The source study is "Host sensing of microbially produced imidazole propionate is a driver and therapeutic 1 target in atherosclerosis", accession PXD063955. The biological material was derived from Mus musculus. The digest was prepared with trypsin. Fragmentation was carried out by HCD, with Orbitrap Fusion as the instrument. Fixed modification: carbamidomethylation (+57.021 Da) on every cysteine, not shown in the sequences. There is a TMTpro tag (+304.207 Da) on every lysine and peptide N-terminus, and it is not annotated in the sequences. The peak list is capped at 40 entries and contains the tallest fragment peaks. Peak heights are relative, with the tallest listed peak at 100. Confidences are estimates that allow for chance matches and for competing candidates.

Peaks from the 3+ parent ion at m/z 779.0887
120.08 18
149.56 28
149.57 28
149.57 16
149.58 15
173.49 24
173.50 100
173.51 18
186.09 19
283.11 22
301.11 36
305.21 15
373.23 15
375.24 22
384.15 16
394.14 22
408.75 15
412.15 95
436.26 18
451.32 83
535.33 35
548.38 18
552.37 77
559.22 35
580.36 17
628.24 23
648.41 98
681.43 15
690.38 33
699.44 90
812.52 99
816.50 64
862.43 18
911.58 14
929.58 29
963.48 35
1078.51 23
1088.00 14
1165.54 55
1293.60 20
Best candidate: MVIPALIQSDTGDSVEVTR
Posterior probability: 99%
PTMs: only the fixed ones
Chemical formula: C94[13C]7H172N24[15N]2O34S
Calculated monoisotopic mass: 2334.2426 Da
Matched intensity: 33%
Cleavages seen: 12 of 18
Protein match: HEAT repeat-containing protein 1 (Heatr1, G3X9B1)
Protein positions: 1352-1370
Organism: Mus musculus
Measured neutral mass: 2334.244 Da
What each peak is:
120.08 18 ?
149.56 28 ?
149.57 28 ?
149.57 16 ?
149.58 15 ?
173.49 24 ?
173.50 100 ?
173.51 18 ?
186.09 19 ?
283.11 22 ?
301.11 36 ?
305.21 15 tag ion
373.23 15 ?
375.24 22 y3
384.15 16 ?
394.14 22 ?
408.75 15 ?
412.15 95 ?
436.26 18 b1
451.32 83 ?
535.33 35 b2
548.38 18 ?
552.37 77 ?
559.22 35 ?
580.36 17 ?
628.24 23 ?
648.41 98 b3
681.43 15 ?
690.38 33 y6
699.44 90 ?
812.52 99 ?
816.50 64 b5
862.43 18 y8
911.58 14 b6-H2O
929.58 29 b6
963.48 35 y9
1078.51 23 y10
1088.00 14 ?
1165.54 55 y11
1293.60 20 y12